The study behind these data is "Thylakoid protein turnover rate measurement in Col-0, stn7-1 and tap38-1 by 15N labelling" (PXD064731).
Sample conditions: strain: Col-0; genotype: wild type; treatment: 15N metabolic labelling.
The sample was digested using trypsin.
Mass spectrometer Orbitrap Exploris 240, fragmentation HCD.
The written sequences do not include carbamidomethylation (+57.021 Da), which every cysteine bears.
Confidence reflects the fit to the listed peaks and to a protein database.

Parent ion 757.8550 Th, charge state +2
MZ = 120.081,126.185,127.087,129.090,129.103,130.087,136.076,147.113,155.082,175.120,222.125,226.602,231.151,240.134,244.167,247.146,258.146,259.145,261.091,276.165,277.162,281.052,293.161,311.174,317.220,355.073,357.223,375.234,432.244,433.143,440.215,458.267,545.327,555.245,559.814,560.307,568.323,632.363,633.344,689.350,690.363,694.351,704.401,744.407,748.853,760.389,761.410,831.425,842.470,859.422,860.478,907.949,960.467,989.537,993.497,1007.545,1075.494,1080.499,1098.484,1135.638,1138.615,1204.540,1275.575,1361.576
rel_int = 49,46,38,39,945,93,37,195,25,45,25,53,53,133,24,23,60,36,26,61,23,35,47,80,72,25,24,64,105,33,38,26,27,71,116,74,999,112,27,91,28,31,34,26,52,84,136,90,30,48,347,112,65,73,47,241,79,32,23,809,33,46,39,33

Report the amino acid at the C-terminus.
That is lysine (K).

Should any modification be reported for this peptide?
Reportable modification: yes; cyclisation to pyroglutamate on the N-terminus.

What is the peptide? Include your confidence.
[Gln->pyro-Glu]-QKAEDEAAGEADGLK
Confidence in the match: firm, 98%

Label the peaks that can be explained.
129.103 is y1-18 | 130.087 is y1-17 | 147.113 is y1 | 222.125 is b2-18 | 240.134 is b2 | 293.161 is b3-18 | 311.174 is b3 | 317.220 is y3 | 432.244 is y4 | 440.215 is b4 | 555.245 is b5 | 689.350 is y7 | 748.853 is p-18^2 | 760.389 is y8 | 831.425 is y9 | 960.467 is y10 | 1075.494 is y11 | 1204.540 is y12 | 1275.575 is y13

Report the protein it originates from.
Calnexin homolog 2 (At5g07340, Q38798), residues 414 to 428; it is shared, with other genes numbering 2.